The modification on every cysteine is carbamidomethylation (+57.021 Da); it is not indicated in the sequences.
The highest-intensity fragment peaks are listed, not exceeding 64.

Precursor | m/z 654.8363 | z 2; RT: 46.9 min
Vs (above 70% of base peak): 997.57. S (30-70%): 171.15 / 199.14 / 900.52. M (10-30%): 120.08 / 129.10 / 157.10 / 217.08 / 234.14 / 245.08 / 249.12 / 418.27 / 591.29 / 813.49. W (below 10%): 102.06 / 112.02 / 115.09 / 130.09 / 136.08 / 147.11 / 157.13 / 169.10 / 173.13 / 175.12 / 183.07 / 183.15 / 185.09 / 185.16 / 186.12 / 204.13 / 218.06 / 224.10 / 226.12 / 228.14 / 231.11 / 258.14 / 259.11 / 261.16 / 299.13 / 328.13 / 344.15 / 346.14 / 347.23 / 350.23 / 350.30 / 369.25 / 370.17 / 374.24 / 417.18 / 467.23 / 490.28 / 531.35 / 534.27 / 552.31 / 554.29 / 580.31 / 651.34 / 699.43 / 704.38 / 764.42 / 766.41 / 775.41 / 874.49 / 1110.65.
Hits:
- EFSAVAIGCGLGK [high]
Modified residues: only the fixed ones; Monoisotopic mass: 1307.6544 Da; Explained intensity: 20%; Cleavages seen: 7 of 12; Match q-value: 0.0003; Source protein: Bifunctional NAD(P)H-hydrate repair enzyme (nnrE, S5ZNI6); Protein positions: 303-315; Observed mass: 1307.658 Da; Stretches of unproven order: E1-A4, V5-A6, G10-L11
Assignments: 102.06 [a1] | 120.08 [imm(F)] | 129.10 [y1-H2O] | 130.09 [y1-NH3] | 147.11 [y1] | 186.12 [y2-H2O] | 204.13 [y2] | 249.12 [a2] | 259.11 [b2-H2O] | 346.14 [b3-H2O] | 374.24 [y4] | 417.18 [b4-H2O] | 534.27 [y5] | 591.29 [y6] | 704.38 [y7] | 775.41 [b8] | 874.49 [y9]
Likely interfering peptide: VVLPSGGPAIALSK (2+, m/z 654.90): 199.14 [b2] | 234.14 [y2] | 347.23 [y3] | 418.27 [y4] | 531.35 [y5] | 813.49 [y9] | 900.52 [y10] | 997.57 [y11] | 1110.65 [y12]

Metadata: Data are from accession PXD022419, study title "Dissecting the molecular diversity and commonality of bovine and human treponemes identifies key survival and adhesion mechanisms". The sample: organism: Treponema pedis; material: cell pellet. Proteolytic enzyme: trypsin. Instrument = Q Exactive.